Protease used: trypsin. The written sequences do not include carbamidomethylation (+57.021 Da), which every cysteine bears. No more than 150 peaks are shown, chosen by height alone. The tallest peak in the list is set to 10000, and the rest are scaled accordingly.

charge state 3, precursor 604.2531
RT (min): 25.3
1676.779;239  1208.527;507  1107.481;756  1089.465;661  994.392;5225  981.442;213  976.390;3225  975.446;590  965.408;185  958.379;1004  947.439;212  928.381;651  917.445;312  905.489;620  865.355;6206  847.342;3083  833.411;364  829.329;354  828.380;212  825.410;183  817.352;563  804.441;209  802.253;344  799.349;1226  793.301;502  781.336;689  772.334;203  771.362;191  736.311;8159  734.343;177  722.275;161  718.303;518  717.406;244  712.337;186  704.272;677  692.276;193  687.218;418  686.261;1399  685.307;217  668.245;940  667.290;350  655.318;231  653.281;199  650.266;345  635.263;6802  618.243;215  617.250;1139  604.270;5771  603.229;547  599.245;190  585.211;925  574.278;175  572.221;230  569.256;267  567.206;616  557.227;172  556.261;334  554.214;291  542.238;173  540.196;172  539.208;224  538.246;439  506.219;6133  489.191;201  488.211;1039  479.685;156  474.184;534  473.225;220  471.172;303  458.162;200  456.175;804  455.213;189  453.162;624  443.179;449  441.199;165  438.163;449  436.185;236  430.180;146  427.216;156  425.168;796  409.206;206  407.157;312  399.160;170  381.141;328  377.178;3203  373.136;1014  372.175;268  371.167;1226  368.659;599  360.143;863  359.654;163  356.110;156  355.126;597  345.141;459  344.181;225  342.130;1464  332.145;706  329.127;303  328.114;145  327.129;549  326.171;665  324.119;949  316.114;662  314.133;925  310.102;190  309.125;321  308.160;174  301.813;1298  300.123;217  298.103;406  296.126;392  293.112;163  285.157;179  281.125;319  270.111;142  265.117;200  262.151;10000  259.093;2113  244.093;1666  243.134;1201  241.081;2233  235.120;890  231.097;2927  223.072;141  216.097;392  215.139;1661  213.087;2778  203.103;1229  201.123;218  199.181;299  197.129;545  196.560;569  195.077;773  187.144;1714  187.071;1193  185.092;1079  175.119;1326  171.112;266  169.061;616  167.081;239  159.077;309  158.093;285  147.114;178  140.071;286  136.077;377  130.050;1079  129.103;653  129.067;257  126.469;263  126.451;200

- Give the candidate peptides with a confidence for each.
  GGEETETLEETEEDSR
Confidence: firm
Other contenders: -

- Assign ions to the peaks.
  158.093 (y1-17), 159.077 (internal GE-28), 169.061 (internal GE-18), 175.119 (y1), 187.071 (internal GE), 187.144 (internal TL-28), 197.129 (internal TL-18), 203.103 (internal ET-28), 213.087 (internal ET-18), 215.139 (internal TL), 216.097 (a3), 231.097 (internal ET), 241.081 (internal EE-18), 243.134 (internal LE), 244.093 (b3), 259.093 (internal EE), 262.151 (y2), 298.103 (internal GEE-18), 314.133 (internal TET-18), 316.114 (internal GEE), 326.171 (internal ETL-18), 332.145 (internal TET), 344.181 (internal ETL), 345.141 (a4), 355.126 (b4-18), 359.654 (y6-18(2+)), 360.143 (y6-17(2+)), 368.659 (y6(2+)), 372.175 (internal LEE), 373.136 (b4), 377.178 (y3), 456.175 (b5-18), 473.225 (internal ETLE), 474.184 (b5), 488.211 (y4-18), 489.191 (y4-17), 506.219 (y4), 585.211 (b6-18), 617.250 (y5-18), 618.243 (y5-17), 635.263 (y5), 686.261 (b7-18), 704.272 (b7), 718.303 (y6-18), 736.311 (y6), 799.349 (b8-18), 817.352 (b8), 847.342 (y7-18), 865.355 (y7), 928.381 (b9-18), 976.390 (y8-18), 994.392 (y8), 1089.465 (y9-18), 1107.481 (y9), 1208.527 (y10)

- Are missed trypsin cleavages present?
  The peptide contains none.

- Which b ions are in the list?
  b3, b4, b5, b7 and b8.

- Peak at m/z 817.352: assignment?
  That peak, m/z 817.352, is b8: the first 8 residues (GGEETETL), charge 1+.